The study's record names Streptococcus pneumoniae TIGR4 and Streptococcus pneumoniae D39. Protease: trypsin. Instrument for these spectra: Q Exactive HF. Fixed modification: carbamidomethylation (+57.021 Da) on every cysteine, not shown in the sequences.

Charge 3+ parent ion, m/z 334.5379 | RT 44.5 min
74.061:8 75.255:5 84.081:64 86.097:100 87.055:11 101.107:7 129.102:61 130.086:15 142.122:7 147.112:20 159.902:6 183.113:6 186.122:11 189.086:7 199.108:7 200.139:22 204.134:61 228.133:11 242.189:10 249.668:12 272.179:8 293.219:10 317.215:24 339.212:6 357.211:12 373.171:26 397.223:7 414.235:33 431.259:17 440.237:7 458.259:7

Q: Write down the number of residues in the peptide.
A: Number of residues: 9.

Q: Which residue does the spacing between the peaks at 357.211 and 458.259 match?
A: The separation is 101.048, consistent with threonine (T) at residue mass 101.048.

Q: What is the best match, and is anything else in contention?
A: LKDTLNLGK [secure, 99%]

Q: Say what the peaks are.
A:
86.10,imm(L/I)
84.08,imm(K-NH3)
129.10,y1-H2O
204.13,y2
414.24,y4-NH3
317.22,y3
200.14,internal LN-CO
147.11,y1
431.26,y4
130.09,y1-NH3
357.21,b3
228.13,internal LN
87.06,imm(N)
186.12,y2-H2O
242.19,b2
74.06,y1^2
458.26,b4
101.11,imm(K)

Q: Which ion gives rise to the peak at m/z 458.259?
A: That peak, m/z 458.259, is b4: the first 4 residues (LKDT), charge 1+.

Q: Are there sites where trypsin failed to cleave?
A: 1 in total, after K2.

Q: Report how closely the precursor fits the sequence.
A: Taking 334.5378 as the calculated m/z, the error equals +0.2 ppm.